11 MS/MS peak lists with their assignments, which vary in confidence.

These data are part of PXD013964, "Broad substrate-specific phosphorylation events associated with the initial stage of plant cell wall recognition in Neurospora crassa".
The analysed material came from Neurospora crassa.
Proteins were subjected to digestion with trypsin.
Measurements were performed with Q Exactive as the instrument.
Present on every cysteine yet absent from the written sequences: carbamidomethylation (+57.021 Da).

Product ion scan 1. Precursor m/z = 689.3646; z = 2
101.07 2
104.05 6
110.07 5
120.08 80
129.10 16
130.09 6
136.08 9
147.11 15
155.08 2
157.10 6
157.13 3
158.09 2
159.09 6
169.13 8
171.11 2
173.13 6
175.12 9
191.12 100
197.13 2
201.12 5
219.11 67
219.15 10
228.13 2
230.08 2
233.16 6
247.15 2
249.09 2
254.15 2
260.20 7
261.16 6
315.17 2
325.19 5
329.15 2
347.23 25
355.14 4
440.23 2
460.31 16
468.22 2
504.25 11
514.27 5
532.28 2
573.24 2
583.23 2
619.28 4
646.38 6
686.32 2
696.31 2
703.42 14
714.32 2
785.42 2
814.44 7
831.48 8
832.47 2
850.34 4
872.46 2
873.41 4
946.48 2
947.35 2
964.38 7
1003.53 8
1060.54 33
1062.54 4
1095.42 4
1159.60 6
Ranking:
* AFVGGDQGWLSLK, probability 99%
Theoretical neutral mass: 1376.7089 Da | Matched intensity: 74% | Bonds covered: 11 of 12 | From protein: NADH-cytochrome b5 reductase 2 (mcr-1, Q7SFY2) | Protein positions: 86-98 | Organism: Neurospora crassa | Observed mass: 1376.715 Da
Annotated peaks:
a(2): 191.12
immonium F: 120.08
b(2): 219.11
y(10): 1060.54
y(3): 347.23
y(1)-H2O: 129.10
y(4): 460.31
y(1): 147.11
y(6): 703.42
y(9): 1003.53
y(7): 831.48
y(2): 260.20
y(7)-NH3: 814.44
int VG: 157.10
immonium W: 159.09
int LS-CO: 173.13
y(11): 1159.60
y(1)-NH3: 130.09
y(5): 646.38
int LS: 201.12
int FV: 247.15
b(8)-H2O: 714.32
int GGD: 230.08
immonium Q: 101.07
y(8): 946.48
int VGGD: 329.15

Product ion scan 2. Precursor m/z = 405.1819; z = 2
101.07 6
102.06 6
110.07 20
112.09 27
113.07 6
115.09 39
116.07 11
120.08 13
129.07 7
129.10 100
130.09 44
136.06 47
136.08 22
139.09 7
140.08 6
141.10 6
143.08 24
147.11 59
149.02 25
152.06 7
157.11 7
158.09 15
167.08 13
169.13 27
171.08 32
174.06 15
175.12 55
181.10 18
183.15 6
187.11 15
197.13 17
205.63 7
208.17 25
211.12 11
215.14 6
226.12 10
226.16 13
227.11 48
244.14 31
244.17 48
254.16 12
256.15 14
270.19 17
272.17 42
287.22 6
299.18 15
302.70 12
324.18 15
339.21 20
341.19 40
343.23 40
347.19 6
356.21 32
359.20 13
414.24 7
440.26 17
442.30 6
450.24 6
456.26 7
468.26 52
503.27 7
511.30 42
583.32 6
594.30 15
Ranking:
* VPT(ph)EGAR, probability 45%
* PVS(ph)SSPR, probability 10%
Observed mass: 808.349 Da
Annotated peaks, assuming the first:
y(1): 175.12
a(2): 169.13
immonium R-NH3: 112.09
b(2): 197.13
y(1)-NH3: 158.09
y(1)-H2O: 157.11
immonium E: 102.06

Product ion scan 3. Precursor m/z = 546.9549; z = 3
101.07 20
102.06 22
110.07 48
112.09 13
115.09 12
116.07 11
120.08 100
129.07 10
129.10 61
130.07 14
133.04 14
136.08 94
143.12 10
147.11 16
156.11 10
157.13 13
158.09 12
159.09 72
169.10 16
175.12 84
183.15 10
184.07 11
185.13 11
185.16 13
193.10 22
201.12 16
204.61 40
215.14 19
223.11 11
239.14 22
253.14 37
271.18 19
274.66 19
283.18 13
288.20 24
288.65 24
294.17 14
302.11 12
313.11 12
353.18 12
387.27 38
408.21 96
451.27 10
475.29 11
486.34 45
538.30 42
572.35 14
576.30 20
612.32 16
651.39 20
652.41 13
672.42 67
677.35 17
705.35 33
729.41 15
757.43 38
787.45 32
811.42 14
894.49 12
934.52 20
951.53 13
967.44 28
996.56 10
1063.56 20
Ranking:
* RHNPAEFDWVVIR, probability 99%
Theoretical neutral mass: 1637.8427 Da | Matched intensity: 58% | Bonds covered: 11 of 12 | From protein: Allantoicase (alc-1, P18407) | Protein positions: 82-94 | Organism: Neurospora crassa | Observed mass: 1637.843 Da
Annotated peaks:
immonium F: 120.08
b(3): 408.21
y(1): 175.12
immonium W: 159.09
y(5): 672.42
immonium H: 110.07
y(4): 486.34
b(3)²⁺: 204.61
y(3): 387.27
b(4)²⁺: 253.14
b(6): 705.35
y(6): 787.45
b(8): 967.44
b(5)²⁺: 288.65
y(2): 288.20
immonium E: 102.06
b(5): 576.30
y(8): 1063.56
y(7): 934.52
y(2)-NH3: 271.18
a(6): 677.35
int PA: 169.10
b(2): 294.17
immonium R-NH3: 112.09
y(1)-NH3: 158.09
int DW: 302.11
b(6)²⁺: 353.18

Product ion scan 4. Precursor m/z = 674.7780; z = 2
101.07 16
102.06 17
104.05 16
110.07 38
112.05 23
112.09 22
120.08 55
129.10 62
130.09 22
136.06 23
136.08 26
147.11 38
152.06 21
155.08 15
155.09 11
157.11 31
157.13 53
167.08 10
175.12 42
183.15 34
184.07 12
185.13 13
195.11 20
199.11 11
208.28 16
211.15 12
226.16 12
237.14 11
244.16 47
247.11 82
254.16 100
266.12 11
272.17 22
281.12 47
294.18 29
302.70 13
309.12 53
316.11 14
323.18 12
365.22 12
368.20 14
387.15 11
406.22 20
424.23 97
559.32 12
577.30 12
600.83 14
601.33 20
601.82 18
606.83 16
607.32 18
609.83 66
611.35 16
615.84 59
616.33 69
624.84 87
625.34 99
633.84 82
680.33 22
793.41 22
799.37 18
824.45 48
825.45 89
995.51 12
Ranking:
* EGS(ph)AMIDEAAFK, probability 90%
Theoretical neutral mass: 1347.5418 Da | Matched intensity: 14% | Bonds covered: 5 of 11 | From protein: [histone H3]-trimethyl-L-lysine(9) demethylase (NCU03505, Q7RW47) | Protein positions: 404-415 | Organism: Neurospora crassa | Observed mass: 1347.541 Da
Annotated peaks:
y(1)-H2O: 129.10
immonium F: 120.08
y(1): 147.11
y(2): 294.18
y(7): 793.41
y(6): 680.33
y(1)-NH3: 130.09
a(1): 102.06
immonium M: 104.05
y(3): 365.22

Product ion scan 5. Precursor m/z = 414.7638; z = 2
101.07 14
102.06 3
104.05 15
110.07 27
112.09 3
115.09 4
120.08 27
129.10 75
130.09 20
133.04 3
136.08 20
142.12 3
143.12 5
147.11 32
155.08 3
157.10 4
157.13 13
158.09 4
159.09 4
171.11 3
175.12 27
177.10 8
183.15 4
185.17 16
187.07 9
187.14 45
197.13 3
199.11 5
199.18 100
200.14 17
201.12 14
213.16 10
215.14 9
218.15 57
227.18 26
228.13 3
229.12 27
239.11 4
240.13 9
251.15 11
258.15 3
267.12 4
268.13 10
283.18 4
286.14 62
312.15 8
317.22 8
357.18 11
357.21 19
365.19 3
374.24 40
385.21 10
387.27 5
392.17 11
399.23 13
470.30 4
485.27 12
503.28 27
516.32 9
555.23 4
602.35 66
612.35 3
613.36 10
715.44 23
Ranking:
* ILVEGVAK, probability 99%
Theoretical neutral mass: 827.5117 Da | Matched intensity: 69% | Bonds covered: 7 of 7 | From protein: O-methyltransferase family 3 (NCU09674, Q1K6Q9) | Protein positions: 210-217 | Organism: Neurospora crassa | Observed mass: 827.513 Da
Annotated peaks:
a(2): 199.18
y(1)-H2O: 129.10
y(6): 602.35
int VEG: 286.14
y(2): 218.15
y(4): 374.24
y(1): 147.11
int VE: 229.12
y(5): 503.28
b(2): 227.18
y(7): 715.44
y(1)-NH3: 130.09
y(4)-NH3: 357.21
y(2)-H2O: 200.14
int LV-CO: 185.17
y(2)-NH3: 201.12
int LVEG: 399.23
y(5)-H2O: 485.27
int EGVA: 357.18
int LV: 213.16
int VEG-H2O: 268.13
int VEGV: 385.21
int EG: 187.07
y(3): 317.22
int VA-CO: 143.12
int GV: 157.10
int VA: 171.11
immonium E: 102.06
int GVA: 228.13

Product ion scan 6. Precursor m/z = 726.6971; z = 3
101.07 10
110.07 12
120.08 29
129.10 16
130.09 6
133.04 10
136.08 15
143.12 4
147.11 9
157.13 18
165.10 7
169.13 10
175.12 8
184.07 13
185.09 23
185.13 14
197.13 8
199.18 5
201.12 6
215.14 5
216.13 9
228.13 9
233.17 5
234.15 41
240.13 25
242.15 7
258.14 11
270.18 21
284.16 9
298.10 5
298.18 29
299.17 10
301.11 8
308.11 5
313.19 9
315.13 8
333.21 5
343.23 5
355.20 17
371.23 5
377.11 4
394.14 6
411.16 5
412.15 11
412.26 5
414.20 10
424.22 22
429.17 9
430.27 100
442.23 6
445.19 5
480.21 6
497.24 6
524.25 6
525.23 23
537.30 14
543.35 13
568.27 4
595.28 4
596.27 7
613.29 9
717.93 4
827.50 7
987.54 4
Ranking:
* (ac)-AAIGSLIFCTDCGNLLPVSK, probability 90%
Theoretical neutral mass: 2177.0861 Da | Matched intensity: 68% | Bonds covered: 10 of 19 | From protein: DNA-directed RNA polymerase subunit (NCU05251, Q7S892) | Protein positions: 2-21 | Organism: Neurospora crassa | Observed mass: 2177.069 Da
Annotated peaks:
y(4): 430.27
y(2): 234.15
b(3): 298.18
immonium F: 120.08
int IGS-H2O: 240.13
b(2): 185.09
b(5)-H2O: 424.22
a(3): 270.18
int AI-CO: 157.13
b(4): 355.20
y(1)-H2O: 129.10
b(6)-H2O: 537.30
int AI: 185.13
y(5): 543.35
int IGS: 258.14
int PV-CO: 169.13
immonium C(cam): 133.04
int NL: 228.13
y(1): 147.11
y(2)-H2O: 216.13
int PVS: 284.16
int PV: 197.13
int AIG: 242.15
y(8): 827.50
b(5): 442.23
int SL: 201.12
y(1)-NH3: 130.09
int CGNL: 445.19
y(4)-H2O: 412.26
y(3): 333.21
int IGSL: 371.23
int FC: 308.11
int CTD: 377.11

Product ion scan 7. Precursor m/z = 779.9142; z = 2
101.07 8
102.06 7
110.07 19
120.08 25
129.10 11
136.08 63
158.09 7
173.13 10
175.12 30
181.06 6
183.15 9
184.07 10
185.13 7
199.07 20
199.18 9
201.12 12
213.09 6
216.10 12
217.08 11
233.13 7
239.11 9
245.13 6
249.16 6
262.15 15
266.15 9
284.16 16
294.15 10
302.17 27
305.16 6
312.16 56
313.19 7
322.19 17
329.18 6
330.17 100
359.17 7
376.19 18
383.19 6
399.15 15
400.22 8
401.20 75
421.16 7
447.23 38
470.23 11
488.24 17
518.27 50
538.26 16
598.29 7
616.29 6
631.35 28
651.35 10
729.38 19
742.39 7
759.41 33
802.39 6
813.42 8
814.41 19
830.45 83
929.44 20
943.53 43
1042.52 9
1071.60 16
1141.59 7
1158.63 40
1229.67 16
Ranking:
* (ac)-SSLASQLAQIAANSR, probability 99%
Theoretical neutral mass: 1557.8111 Da | Matched intensity: 72% | Bonds covered: 13 of 14 | From protein: U3 small nucleolar RNA-associated protein 10 (rbg-5, Q7RZM8) | Protein positions: 2-16 | Organism: Neurospora crassa | Observed mass: 1557.814 Da
Annotated peaks:
b(3): 330.17
y(8): 830.45
b(4): 401.20
b(3)-H2O: 312.16
y(5): 518.27
y(9): 943.53
y(11): 1158.63
y(4): 447.23
y(7): 759.41
y(1): 175.12
y(6): 631.35
a(3): 302.17
b(2)-H2O: 199.07
b(7): 729.38
y(3): 376.19
b(5): 488.24
y(10): 1071.60
y(12): 1229.67
y(2): 262.15
int SL: 201.12
int SQ: 216.10
b(5)-H2O: 470.23
b(2): 217.08
int SL-CO: 173.13
y(8)-NH3: 813.42
immonium Q: 101.07
int LASQ: 400.22
y(3)-NH3: 359.17
b(6)-H2O: 598.29
int QLA: 313.19
y(1)-NH3: 158.09
int LA: 185.13
a(1): 102.06
y(7)-NH3: 742.39
b(6): 616.29
b(4)-H2O: 383.19
y(2)-NH3: 245.13
int SQL: 329.18

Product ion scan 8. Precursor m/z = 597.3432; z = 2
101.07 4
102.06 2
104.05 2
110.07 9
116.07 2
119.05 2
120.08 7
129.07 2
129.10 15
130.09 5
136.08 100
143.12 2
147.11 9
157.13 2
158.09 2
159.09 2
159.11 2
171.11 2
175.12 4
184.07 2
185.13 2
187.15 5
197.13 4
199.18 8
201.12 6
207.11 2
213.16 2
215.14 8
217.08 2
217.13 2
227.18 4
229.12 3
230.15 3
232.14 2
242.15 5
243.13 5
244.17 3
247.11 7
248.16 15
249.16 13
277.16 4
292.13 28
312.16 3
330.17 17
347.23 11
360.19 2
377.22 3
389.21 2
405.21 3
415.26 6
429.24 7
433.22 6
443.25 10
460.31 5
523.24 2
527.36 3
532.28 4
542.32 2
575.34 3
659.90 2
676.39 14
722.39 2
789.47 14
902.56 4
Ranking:
* GAYLITDIVTK, probability 99%
Theoretical neutral mass: 1192.6703 Da | Matched intensity: 77% | Bonds covered: 9 of 10 | From protein: UPF0047 domain-containing protein (NCU09013, Q7S0S0) | Protein positions: 100-110 | Organism: Neurospora crassa | Observed mass: 1192.672 Da
Annotated peaks:
immonium Y: 136.08
b(3): 292.13
int ITD: 330.17
y(1)-H2O: 129.10
y(2): 248.16
y(7): 789.47
y(6): 676.39
int YL-CO: 249.16
y(3): 347.23
int LITD: 443.25
y(1): 147.11
int IT: 215.14
int LI-CO: 199.18
int TDIV: 429.24
int VT: 201.12
y(4): 460.31
int IT-CO: 187.15
y(1)-NH3: 130.09
int YL: 277.16
a(2): 101.07
y(8): 902.56
int LI: 227.18
int IT-H2O: 197.13
y(5): 575.34
a(4): 377.22
b(4): 405.21
y(2)-H2O: 230.15
int DI: 229.12
int ITD-H2O: 312.16
int IV: 213.16
b(2): 129.07
int TD: 217.08

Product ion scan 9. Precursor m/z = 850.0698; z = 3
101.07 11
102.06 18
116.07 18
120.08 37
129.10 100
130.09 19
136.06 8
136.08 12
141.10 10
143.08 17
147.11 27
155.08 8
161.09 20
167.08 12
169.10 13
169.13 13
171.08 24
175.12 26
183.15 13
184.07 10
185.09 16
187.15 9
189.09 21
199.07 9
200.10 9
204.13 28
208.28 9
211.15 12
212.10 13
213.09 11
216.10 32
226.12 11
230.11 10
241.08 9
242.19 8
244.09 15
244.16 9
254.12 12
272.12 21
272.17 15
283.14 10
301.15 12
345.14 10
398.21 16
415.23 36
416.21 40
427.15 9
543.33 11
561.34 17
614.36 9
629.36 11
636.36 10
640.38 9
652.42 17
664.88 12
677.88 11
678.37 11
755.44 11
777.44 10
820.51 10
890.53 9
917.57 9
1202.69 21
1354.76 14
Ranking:
* STTNESGTTAQTS(ph)PSTSLRPGFLK, probability 85%
Theoretical neutral mass: 2547.1854 Da | Matched intensity: 41% | Bonds covered: 6 of 23 | From protein: non-specific serine/threonine protein kinase (stk-40, Q7SBQ8) | Protein positions: 324-347 | Organism: Neurospora crassa | Observed mass: 2547.188 Da
Annotated peaks:
y(1)-H2O: 129.10
immonium F: 120.08
y(3)²⁺: 204.13
y(1): 147.11
b(2)-H2O: 171.08
y(11): 1202.69
b(3)-H2O: 272.12
b(2): 189.09
a(2): 161.09
y(1)-NH3: 130.09
immonium E: 102.06
y(5): 561.34
int TAQ: 301.15
immonium Q: 101.07
y(12)-H3PO4²⁺: 636.36
int TAQ-H2O: 283.14
int TNE: 345.14
y(8): 917.57
y(2)-H2O: 242.19

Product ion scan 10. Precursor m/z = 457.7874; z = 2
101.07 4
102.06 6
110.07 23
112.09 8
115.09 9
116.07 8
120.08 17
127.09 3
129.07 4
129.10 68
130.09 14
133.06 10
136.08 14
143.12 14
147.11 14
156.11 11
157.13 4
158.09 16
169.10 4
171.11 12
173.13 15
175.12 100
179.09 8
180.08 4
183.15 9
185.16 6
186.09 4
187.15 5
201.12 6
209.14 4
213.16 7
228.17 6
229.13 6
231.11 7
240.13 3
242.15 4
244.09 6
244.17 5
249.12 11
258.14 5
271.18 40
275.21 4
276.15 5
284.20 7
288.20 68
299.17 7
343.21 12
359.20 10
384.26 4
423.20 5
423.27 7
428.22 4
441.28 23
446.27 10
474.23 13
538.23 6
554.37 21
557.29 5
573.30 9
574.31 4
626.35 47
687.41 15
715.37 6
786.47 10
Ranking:
* KVLQGLEK, probability 90%
Theoretical neutral mass: 913.5597 Da | Matched intensity: 20% | Bonds covered: 6 of 7 | From protein: Protein MAK16 (NCU04150, Q7S7U0) | Protein positions: 193-200 | Organism: Neurospora crassa | Observed mass: 913.560 Da
Annotated peaks:
y(1)-H2O: 129.10
y(6): 687.41
y(1)-NH3: 130.09
y(1): 147.11
y(7): 786.47
y(4): 446.27
immonium E: 102.06
b(2): 228.17
y(5)-NH3: 557.29
y(2): 276.15
y(2)-H2O: 258.14
immonium Q: 101.07
y(5): 574.31

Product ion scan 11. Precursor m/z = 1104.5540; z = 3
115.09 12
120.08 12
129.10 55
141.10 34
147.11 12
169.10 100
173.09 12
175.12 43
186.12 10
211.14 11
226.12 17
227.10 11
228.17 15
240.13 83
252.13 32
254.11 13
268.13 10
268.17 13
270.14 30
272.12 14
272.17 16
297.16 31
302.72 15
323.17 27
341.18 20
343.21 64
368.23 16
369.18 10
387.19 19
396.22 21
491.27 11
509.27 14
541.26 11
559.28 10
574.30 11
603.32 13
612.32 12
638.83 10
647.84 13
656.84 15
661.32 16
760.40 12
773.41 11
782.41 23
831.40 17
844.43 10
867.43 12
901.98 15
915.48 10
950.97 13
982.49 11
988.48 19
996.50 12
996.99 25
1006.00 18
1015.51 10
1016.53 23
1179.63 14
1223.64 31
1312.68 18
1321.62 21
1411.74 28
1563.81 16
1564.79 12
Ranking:
* VKTEPSTTATPAAGVPAAPATAPAVKDEATS(ph)PAR, probability 85%
* VKTEPSTTATPAAGVPAAPATAPAVKDEAT(ph)SPAR, probability 5%
Theoretical neutral mass: 3310.6446 Da | Matched intensity: 53% | Bonds covered: 10 of 33 | From protein: Formin binding protein (NCU03062, Q7SD01) | Protein positions: 832-865 | Organism: Neurospora crassa | Observed mass: 3310.640 Da
Annotated peaks, assuming the first:
int PAA: 240.13
y(3): 343.21
y(1): 175.12
int ATP-H2O: 252.13
int PAAG: 297.16
y(12)-H3PO4: 1223.64
int ATP: 270.14
b(15): 1411.74
b(10): 1016.53
y(16)-H3PO4²⁺: 782.41
y(12): 1321.62
int PAAGV: 396.22
int ATPA: 341.18
int PSTT: 387.19
b(14): 1312.68
y(16)²⁺: 831.40
y(16)-H3PO4: 1563.81
y(12)²⁺: 661.32
y(19)-H3PO4²⁺: 901.98
b(2): 228.17
b(14)²⁺: 656.84
int PAAPAT: 509.27
b(14)-H2O²⁺: 647.84
y(19)²⁺: 950.97
int VPA: 268.17
y(12)-H3PO4²⁺: 612.32
b(2)-NH3: 211.14
b(8): 844.43
b(9): 915.48
int PSTTAT: 559.28